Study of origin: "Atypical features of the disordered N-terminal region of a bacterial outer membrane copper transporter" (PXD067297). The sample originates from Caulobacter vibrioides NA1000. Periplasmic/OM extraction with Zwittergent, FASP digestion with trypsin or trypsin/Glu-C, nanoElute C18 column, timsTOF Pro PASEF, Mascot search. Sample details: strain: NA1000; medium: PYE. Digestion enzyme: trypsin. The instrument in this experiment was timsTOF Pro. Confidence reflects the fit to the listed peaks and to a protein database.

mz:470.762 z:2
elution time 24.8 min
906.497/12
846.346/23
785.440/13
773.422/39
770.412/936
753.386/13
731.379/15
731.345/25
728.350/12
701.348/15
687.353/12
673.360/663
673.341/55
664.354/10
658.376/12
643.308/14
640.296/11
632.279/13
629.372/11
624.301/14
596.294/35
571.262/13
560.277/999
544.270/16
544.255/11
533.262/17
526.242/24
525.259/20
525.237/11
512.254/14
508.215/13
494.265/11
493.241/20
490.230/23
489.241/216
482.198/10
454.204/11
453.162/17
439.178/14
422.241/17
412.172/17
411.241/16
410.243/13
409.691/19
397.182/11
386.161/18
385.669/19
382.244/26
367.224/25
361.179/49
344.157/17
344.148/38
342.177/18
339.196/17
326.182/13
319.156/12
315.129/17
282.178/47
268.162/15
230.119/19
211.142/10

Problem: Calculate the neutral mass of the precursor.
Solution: 939.509 Da, the result of (m/z minus 1.00728) times 2.

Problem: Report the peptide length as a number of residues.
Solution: A total of 9 residues.

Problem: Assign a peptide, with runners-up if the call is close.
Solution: GLPLAQADR (0.99)

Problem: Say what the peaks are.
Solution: 560.277 -> y5, 770.412 -> y7, 673.360 -> y6, 489.241 -> y4, 361.179 -> y3, 282.178 -> internal PLA, 344.157 -> y3-NH3, 315.129 -> internal QAD, 268.162 -> b3, 753.386 -> y7-NH3, 211.142 -> internal LP

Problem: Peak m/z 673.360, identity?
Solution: The signal at m/z 673.360 corresponds to y6, namely the last 6 residues (LAQADR), charge 1+.

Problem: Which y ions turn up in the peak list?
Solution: y3, y4, y5, y6 and y7.

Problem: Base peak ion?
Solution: At m/z 560.277 the ion is y5, which denotes the last 5 residues (AQADR), charge 1+.